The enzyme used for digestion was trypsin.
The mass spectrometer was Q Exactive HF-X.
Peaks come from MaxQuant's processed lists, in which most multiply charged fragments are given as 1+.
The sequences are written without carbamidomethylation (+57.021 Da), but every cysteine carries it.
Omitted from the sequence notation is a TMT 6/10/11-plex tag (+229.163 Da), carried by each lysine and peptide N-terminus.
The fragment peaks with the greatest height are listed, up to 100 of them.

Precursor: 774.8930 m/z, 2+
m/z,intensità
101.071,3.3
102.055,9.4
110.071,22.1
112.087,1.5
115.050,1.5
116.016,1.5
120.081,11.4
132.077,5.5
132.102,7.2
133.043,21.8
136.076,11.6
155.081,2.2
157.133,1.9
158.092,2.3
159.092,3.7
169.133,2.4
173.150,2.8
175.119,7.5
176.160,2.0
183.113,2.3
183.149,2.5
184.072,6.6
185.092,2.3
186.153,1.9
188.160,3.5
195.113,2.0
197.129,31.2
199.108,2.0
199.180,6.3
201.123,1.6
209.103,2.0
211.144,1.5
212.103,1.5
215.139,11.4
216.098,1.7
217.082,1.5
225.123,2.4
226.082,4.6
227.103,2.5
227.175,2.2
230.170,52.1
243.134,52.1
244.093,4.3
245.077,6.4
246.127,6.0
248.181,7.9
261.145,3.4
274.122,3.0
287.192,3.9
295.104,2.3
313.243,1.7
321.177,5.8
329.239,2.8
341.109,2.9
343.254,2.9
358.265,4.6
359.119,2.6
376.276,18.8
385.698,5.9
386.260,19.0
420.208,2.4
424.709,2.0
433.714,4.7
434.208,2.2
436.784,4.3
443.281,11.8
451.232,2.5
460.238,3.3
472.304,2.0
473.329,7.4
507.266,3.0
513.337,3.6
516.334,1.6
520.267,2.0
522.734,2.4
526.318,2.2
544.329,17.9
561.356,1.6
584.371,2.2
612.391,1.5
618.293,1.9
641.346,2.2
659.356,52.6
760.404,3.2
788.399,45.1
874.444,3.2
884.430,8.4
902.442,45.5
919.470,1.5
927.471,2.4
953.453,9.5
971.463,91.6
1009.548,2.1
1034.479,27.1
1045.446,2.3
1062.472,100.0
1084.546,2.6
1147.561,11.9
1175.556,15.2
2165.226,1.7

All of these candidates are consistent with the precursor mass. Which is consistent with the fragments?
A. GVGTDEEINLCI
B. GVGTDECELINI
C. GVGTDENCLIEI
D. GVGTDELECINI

C
b and y ion matches: 7 for A, 8 for B, 11 for C and 7 for D.

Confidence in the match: confident
Explained peaks:
imm E	102.055
y1	132.102
imm C(cam)	133.043
internal LI-CO	199.180
internal EN-CO	216.098
internal TD	217.082
internal EN-H2O	226.082
internal LI	227.175
tag ion	230.170
y2-H2O	243.134
internal EN	244.093
internal DE	245.077
internal CL-CO	246.127
y2	261.145
internal CL	274.122
b1	287.192
internal DEN-H2O	341.109
a2	358.265
internal DEN	359.119
b2	386.260
b3	443.281
a4	516.334
b4-H2O	526.318
b4	544.329
b5-H2O	641.346
b5	659.356
a6	760.404
b6	788.399
a7	874.444
b7-H2O	884.430
b7	902.442
a8	1034.479
b8-NH3	1045.446
b8	1062.472
a9	1147.561
b9	1175.556